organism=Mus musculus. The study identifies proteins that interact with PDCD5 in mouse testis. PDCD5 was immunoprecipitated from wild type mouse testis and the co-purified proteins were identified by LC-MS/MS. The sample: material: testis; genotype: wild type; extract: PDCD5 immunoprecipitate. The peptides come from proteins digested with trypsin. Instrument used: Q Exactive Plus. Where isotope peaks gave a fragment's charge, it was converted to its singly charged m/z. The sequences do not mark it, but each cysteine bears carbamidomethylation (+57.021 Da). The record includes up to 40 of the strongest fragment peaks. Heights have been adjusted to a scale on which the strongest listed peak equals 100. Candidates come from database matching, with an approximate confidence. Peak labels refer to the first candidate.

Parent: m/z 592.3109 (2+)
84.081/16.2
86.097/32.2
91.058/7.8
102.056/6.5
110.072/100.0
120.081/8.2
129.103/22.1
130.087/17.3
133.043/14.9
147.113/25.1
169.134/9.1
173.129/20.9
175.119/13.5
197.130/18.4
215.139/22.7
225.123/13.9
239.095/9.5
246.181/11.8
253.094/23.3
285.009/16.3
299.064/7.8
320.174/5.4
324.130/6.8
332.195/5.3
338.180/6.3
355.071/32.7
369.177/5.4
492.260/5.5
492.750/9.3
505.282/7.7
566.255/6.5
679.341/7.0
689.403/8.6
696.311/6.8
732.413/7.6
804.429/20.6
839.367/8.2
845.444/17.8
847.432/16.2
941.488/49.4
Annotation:
- K-NH3 immonium, 84.08
- L/I immonium, 86.10
- a1, 102.06
- H immonium, 110.07
- y1-H2O, 129.10
- y1-NH3, 130.09
- C(cam) immonium, 133.04
- y1, 147.11
- a2, 215.14
- b2-H2O, 225.12
- y2, 246.18
- internal HD, 253.09
- internal HDA, 324.13
- y4, 505.28
- b5, 566.26
- b6, 679.34
- y6, 689.40
- y7, 804.43
- b7, 839.37
- y8, 941.49
Assignment: (+42.01)-SLHDALCVVK (prob. 85%) / something else (prob. 15%)
Precursor error: +0.5 ppm
Intensity explained: 65%
Backbone bonds with an ion: 8 of 9
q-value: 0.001
Observed mass: 1182.607 Da
Order not shown by the fragments: S1-L2